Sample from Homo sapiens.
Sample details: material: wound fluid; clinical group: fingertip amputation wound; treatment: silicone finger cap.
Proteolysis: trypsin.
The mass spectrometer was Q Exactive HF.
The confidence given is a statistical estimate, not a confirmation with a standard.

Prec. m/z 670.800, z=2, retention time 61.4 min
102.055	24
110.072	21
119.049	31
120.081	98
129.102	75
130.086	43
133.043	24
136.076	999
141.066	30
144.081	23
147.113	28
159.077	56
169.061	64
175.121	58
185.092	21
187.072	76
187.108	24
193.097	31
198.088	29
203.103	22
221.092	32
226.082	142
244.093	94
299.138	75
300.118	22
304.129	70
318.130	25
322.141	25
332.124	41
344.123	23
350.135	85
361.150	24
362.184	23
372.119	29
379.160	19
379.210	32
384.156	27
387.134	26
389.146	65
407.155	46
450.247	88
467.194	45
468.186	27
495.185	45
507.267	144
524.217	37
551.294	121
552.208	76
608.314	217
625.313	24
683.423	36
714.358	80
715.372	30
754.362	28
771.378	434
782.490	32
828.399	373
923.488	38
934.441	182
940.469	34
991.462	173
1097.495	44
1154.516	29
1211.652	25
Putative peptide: unidentified